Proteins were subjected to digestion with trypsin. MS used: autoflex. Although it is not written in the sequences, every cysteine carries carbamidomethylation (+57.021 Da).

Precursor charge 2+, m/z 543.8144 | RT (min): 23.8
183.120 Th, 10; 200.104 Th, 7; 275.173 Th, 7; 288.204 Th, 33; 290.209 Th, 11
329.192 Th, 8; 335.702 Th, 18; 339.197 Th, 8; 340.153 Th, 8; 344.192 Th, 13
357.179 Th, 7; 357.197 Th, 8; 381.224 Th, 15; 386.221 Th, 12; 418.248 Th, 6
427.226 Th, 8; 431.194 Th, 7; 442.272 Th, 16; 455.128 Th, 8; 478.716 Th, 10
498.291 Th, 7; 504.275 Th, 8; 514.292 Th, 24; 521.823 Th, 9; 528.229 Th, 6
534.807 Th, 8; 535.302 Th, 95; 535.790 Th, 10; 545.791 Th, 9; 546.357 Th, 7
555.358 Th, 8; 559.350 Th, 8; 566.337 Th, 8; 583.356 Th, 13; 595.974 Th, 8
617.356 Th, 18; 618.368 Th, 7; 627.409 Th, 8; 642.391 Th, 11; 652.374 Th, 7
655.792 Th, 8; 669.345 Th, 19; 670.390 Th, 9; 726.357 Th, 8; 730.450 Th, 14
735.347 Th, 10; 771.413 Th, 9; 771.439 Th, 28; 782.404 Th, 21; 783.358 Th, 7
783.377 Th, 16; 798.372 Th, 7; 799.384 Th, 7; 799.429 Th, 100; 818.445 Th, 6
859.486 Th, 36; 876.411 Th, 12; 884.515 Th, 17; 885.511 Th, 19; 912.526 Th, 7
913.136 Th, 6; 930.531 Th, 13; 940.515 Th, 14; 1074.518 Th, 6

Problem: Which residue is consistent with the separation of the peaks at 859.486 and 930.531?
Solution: The peaks are 71.045 apart, matching alanine (A) with residue mass 71.037.

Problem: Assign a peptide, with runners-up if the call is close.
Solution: RAEIISEIR
Confidence: 0.99

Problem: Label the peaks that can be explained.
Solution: 288.204 y2; 329.192 a3; 335.702 b6 2+; 504.275 y4; 534.807 precursor-H2O 2+; 535.302 precursor-NH3 2+; 566.337 b5-NH3; 583.356 b5; 617.356 y5; 642.391 a6; 652.374 b6-H2O; 670.390 b6; 730.450 y6; 771.439 a7; 782.404 b7-NH3; 799.429 b7; 859.486 y7; 912.526 b8; 930.531 y8

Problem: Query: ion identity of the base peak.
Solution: The peak at m/z 799.429 comes from b7, that is, the first 7 residues (RAEIISE), charge 1+.

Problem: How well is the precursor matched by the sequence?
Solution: Calc. m/z 543.8169, error -4.7 ppm.